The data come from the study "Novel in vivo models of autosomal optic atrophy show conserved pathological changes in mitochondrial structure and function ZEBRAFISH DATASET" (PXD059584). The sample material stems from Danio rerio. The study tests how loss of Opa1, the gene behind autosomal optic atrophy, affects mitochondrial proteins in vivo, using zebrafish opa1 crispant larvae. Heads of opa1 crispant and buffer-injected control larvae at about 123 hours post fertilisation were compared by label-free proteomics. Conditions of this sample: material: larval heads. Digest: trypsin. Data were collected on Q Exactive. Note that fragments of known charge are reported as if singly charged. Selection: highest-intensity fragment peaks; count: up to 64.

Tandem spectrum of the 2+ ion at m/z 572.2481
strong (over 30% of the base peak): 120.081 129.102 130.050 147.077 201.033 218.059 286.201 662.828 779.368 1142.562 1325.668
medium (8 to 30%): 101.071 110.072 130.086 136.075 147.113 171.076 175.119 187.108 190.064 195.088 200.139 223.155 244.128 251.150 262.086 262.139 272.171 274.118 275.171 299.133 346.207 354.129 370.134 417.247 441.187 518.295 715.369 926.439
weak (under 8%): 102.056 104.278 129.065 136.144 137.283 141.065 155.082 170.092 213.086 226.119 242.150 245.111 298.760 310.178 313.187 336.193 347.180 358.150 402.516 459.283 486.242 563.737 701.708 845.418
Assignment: GC[Carbamidomethyl]FNM[Oxidation]TAAKQ
Match confidence: near certain
Modified residues: carbamidomethylation on C2 and oxidation on M5
Monoisotopic mass: 1142.4849 Da
Precursor error: -2.8 ppm
Cleavages seen: 7 of 9
Protein: Beta-crystallin B1 (crybb1, Q6DGZ8)
Position in protein: 223-232
Protein's organism: Danio rerio
Stretches of unproven order: G1-C2, N4-M5
Peak annotations: imm(Q) = 101.071, imm(F) = 120.081, y1-H2O = 129.065, y1-NH3 = 130.050, y1 = 147.077, a2 = 190.064, b2 = 218.059, int TAA-H2O = 226.119, int TAA = 244.128, y2 = 275.171, y3 = 346.207, y4 = 417.247, y5 = 518.295, prec-NH3²⁺ = 563.737, y7-CH4SO = 715.369, y7 = 779.368, y8 = 926.439